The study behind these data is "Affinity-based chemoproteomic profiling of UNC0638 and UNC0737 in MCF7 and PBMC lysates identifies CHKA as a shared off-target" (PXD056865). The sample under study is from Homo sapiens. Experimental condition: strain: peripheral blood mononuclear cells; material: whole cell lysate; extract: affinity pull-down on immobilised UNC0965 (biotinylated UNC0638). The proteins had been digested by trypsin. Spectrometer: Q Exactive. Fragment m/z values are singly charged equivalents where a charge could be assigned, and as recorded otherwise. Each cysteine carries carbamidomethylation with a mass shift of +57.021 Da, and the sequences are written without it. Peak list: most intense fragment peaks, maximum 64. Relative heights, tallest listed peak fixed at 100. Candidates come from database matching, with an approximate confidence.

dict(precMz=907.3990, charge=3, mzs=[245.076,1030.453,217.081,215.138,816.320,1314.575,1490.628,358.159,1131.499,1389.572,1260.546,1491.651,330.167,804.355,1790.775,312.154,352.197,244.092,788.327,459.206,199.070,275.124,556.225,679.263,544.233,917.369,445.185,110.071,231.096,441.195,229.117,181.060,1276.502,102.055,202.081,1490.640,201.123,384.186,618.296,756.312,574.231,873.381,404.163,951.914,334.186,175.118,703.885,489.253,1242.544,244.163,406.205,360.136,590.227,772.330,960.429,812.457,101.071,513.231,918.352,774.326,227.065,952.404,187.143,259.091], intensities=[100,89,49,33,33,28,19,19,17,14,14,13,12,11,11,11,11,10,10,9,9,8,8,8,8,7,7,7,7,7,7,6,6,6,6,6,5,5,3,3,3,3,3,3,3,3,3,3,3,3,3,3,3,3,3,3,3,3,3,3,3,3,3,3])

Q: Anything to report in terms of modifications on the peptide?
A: No, nothing to report.

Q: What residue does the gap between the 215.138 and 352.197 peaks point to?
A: A gap of 137.059 fits histidine (H), residue mass 137.059.

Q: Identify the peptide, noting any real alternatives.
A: {"DELTDLDQSNVTEETPEGEEHHPV": "high, 99%"}

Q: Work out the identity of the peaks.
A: {"imm Q": 101.071, "imm E": 102.055, "imm H": 110.071, "internal VT": 201.123, "internal SN": 202.081, "y(2)": 215.138, "a(2)": 217.081, "b(2)-H2O": 227.065, "internal DL": 229.117, "internal TE": 231.096, "internal DQ": 244.092, "b(2)": 245.076, "internal EE": 259.091, "internal HH": 275.124, "a(3)": 330.167, "y(3)-H2O": 334.186, "y(3)": 352.197, "b(3)": 358.159, "internal TEE": 360.136, "internal EHH": 404.163, "b(4)-H2O": 441.195, "b(4)": 459.206, "y(4)": 489.253, "b(5)-H2O": 556.225, "b(5)": 574.231, "y(5)": 618.296, "internal PEGEEH": 679.263, "y(7)": 804.355, "y(9)": 1030.453, "y(11)-H2O": 1242.544, "y(11)": 1260.546, "b(12)-NH3": 1314.575, "y(13)": 1490.640, "y(16)": 1790.775}